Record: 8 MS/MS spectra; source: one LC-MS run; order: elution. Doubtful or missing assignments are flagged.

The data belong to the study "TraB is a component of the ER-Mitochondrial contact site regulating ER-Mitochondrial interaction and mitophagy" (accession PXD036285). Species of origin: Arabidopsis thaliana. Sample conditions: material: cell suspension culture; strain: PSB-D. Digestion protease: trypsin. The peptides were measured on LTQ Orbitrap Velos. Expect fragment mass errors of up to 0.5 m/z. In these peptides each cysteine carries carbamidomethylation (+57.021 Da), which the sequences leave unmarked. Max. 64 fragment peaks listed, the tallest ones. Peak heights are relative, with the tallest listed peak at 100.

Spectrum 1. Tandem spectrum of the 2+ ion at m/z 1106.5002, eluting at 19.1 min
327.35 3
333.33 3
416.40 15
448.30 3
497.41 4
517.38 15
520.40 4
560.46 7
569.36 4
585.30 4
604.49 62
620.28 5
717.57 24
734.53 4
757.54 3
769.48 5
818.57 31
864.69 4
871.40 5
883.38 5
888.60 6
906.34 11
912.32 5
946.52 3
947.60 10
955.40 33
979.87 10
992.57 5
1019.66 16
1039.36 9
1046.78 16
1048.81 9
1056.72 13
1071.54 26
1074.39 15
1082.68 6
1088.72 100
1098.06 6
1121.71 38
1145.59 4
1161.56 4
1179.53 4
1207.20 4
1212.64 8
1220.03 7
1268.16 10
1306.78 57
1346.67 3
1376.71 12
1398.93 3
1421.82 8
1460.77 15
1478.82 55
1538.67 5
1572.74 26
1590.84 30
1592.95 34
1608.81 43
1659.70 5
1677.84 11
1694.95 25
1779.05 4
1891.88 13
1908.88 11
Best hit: SSESGATNGDGQSSETISTIQR
Confidence in the match: very high
Molecular formula: C85H142N28O41; Precursor mass error: -1.3 ppm; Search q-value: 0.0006; Protein match: Vesicle-associated protein 2-1 (PVA21, Q9LVU1); Residues: 137-158; Measured neutral mass: 2210.986 Da; Residues the ladder does not order: S4-G5, A6-T7, G11-Q12, I20-R22
Ions assigned:
416.40,y3
517.38,y4
604.49,y5
717.57,y6
818.57,y7
947.60,y8
1121.71,y10
1306.78,y12
1421.82,y13
1478.82,y14
1592.95,y15
1908.88,y19
955.40,y19^2+
1019.66,y20^2+
448.30,b5
620.28,b7
734.53,b8
906.34,b10
1608.81,b17
1460.77,y14-H2O
888.60,b10-H2O
1074.39,b12-NH3
1161.56,b13-NH3
1376.71,b15-H2O
1590.84,b17-H2O
1677.84,b18-H2O
1891.88,b20-H2O

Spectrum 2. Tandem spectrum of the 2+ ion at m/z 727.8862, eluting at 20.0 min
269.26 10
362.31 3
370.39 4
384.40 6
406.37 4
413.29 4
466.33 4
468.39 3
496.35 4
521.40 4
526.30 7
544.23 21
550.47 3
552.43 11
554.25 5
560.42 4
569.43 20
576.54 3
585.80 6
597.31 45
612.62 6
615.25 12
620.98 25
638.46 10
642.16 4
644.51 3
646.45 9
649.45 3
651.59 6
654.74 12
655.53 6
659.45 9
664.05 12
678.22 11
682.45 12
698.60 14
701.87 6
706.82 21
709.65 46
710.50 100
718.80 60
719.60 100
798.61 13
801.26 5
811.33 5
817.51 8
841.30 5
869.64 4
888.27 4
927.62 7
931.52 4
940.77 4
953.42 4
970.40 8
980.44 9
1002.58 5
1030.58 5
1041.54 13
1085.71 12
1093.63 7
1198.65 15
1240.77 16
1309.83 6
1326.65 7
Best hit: KQISCSLYLTNK
Confidence in the match: high
Molecular formula: C63H107N17O20S; Precursor mass error: -1.4 ppm; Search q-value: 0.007; Measured neutral mass: 1453.758 Da; Residues the ladder does not order: S4-L7, T10-K12
Ions assigned:
362.31,y3
638.46,y5
1085.71,y9
1198.65,y10
1326.65,y11
664.05,y11^2+
370.39,b3
817.51,b7
980.44,b8
1093.63,b9
1309.83,y11-NH3
718.80,p-H2O^2+

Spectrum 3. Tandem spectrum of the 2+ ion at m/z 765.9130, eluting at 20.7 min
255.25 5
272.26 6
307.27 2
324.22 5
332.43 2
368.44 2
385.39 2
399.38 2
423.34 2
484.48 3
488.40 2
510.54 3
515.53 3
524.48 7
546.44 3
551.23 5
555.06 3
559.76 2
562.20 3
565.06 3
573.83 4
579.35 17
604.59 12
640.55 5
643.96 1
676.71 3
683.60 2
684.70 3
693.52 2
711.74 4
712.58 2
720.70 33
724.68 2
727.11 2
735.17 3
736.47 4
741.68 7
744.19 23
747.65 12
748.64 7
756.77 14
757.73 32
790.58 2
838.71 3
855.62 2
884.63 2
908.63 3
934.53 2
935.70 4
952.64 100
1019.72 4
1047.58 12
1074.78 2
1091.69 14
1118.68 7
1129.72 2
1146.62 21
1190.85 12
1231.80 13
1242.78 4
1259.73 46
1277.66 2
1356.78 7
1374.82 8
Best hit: YCVRPNTGVVLPR
Confidence in the match: very high
Molecular formula: C67H111N21O18S; Precursor mass error: -1.4 ppm; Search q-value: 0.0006; Measured neutral mass: 1529.811 Da; Residues the ladder does not order: G8-V9
Ions assigned:
272.26,y2
385.39,y3
484.48,y4
640.55,y6
741.68,y7
855.62,y8
952.64,y9
555.06,y10^2+
604.59,y11^2+
684.70,y12^2+
324.22,b2
423.34,b3
579.35,b4
1047.58,b9
1146.62,b10
1259.73,b11
1356.78,b12
255.25,y2-NH3
935.70,y9-NH3
1091.69,y10-NH3
1190.85,y11-NH3
562.20,b4-NH3
1242.78,b11-NH3
1118.68,a10
1231.80,a11
756.77,p-H2O^2+

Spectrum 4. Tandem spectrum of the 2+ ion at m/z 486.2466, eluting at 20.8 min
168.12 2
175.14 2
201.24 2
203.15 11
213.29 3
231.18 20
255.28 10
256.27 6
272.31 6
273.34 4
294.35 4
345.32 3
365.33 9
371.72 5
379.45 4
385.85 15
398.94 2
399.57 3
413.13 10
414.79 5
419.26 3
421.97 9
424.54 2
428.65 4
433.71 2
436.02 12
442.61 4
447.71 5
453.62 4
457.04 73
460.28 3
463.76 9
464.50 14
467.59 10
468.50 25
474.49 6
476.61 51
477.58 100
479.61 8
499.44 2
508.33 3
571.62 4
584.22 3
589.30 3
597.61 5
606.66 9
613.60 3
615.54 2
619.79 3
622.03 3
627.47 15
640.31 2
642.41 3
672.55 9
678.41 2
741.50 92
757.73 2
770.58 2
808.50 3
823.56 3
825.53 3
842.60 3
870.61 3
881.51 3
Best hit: TENYVAFK
Confidence in the match: very high
Molecular formula: C45H66N10O14; Precursor mass error: +2.7 ppm; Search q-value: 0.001; Measured neutral mass: 970.479 Da; Residues the ladder does not order: none
Ions assigned:
294.35,y2
365.33,y3
464.50,y4
627.47,y5
741.50,y6
870.61,y7
436.02,y7^2+
231.18,b2
345.32,b3
508.33,b4
678.41,b6
825.53,b7
589.30,b5-H2O
808.50,b7-NH3
203.15,a2
477.58,p-H2O^2+

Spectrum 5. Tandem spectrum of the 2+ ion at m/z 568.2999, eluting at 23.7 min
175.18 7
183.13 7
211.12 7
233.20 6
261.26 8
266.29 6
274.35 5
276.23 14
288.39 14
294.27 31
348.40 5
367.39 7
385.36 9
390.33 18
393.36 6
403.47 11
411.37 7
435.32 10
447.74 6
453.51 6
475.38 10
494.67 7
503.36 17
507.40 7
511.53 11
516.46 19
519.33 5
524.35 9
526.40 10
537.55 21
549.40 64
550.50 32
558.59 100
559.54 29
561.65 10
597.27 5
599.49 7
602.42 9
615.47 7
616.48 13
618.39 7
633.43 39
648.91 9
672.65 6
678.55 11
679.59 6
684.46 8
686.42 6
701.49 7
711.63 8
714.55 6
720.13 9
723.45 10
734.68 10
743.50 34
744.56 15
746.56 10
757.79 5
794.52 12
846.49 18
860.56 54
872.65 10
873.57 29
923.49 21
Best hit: FQNIVVEMR
Confidence in the match: very high
Molecular formula: C50H82N14O14S; Precursor mass error: -0.3 ppm; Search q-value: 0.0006; Measured neutral mass: 1134.585 Da; Residues the ladder does not order: F1-Q2, E7-M8
Ions assigned:
175.18,y1
435.32,y3
633.43,y5
746.56,y6
860.56,y7
276.23,b2
390.33,b3
503.36,b4
602.42,b5
701.49,b6
615.47,y5-H2O
684.46,b6-NH3
475.38,a4

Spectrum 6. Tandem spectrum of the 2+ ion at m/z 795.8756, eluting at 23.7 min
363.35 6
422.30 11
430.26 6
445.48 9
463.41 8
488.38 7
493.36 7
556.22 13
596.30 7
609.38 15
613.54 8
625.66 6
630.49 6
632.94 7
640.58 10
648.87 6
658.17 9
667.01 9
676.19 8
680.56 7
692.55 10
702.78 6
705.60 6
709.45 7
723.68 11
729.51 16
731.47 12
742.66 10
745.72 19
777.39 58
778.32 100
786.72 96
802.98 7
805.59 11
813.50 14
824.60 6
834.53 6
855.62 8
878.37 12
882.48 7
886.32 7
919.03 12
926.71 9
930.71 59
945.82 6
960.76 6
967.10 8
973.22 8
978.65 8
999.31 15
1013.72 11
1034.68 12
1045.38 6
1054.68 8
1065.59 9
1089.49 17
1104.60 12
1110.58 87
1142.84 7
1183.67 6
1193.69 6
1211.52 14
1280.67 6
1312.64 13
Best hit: MFTTPSLEASYSTR
Confidence in the match: very high
Molecular formula: C69H107N17O24S; Precursor mass error: -1.8 ppm; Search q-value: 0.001; Protein match: Cytochrome P450 - like protein (CYP706A2, O49652); Residues: 157-170; Measured neutral mass: 1589.737 Da; Residues the ladder does not order: M1-F2, E8-A9, S12-R14
Ions assigned:
363.35,y3
613.54,y5
813.50,y7
926.71,y8
1013.72,y9
1110.58,y10
1211.52,y11
1312.64,y12
778.32,b7
978.65,b9
1065.59,b10
596.30,y5-NH3
1193.69,y11-H2O
463.41,b4-H2O
786.72,p-H2O^2+

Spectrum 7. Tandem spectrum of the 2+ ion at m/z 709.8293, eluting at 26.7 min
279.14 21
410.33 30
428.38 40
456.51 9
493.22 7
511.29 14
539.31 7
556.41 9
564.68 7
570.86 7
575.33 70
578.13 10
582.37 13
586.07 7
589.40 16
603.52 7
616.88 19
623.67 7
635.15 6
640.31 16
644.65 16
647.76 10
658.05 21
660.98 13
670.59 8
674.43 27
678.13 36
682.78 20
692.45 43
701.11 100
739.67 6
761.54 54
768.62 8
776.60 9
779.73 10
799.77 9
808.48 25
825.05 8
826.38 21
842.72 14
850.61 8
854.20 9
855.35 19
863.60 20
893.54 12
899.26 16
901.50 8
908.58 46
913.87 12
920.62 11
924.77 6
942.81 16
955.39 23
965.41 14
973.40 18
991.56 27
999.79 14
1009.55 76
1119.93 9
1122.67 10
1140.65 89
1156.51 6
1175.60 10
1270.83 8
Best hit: MM(+15.99)MTFSVFPSPK
Confidence in the match: moderate
Lower-ranked matches: M(+15.99)MMTFSVFPSPK (very low)
The doubt is over which residue is modified.
Measured neutral mass: 1417.644 Da
Ions assigned (top candidate):
428.38,y4
575.33,y5
674.43,y6
761.54,y7
908.58,y8
1009.55,y9
1140.65,y10
570.86,y10^2+
644.65,y11^2+
279.14,b2
511.29,b4
991.56,b8
1175.60,b10
1122.67,y10-H2O
1270.83,y11-NH3
493.22,b4-H2O
640.31,b5-H2O
826.38,b7-H2O
973.40,b8-H2O
410.33,b3 or y4-H2O
701.11,p-H2O^2+

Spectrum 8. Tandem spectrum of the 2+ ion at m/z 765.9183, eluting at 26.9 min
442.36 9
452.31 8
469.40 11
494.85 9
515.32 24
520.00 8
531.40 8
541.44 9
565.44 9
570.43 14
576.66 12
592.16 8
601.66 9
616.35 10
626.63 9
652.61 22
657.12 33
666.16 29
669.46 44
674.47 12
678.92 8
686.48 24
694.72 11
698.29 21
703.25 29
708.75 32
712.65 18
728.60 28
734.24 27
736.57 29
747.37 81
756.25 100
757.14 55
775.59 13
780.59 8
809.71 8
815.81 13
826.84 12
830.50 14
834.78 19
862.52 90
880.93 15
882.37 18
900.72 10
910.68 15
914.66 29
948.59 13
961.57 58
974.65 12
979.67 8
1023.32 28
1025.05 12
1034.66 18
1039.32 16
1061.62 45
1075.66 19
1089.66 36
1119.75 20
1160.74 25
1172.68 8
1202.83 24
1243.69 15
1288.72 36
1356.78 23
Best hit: SLQLQVSEMNLLR
Confidence in the match: very high
Molecular formula: C65H115N19O21S; Precursor mass error: -1.0 ppm; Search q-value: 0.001; Measured neutral mass: 1529.822 Da; Residues the ladder does not order: S1-L2, E8-M9, N10-L11
Ions assigned:
515.32,y4
775.59,y6
862.52,y7
961.57,y8
1089.66,y9
1202.83,y10
666.16,y11^2+
442.36,b4
570.43,b5
669.46,b6
1243.69,b11
1356.78,b12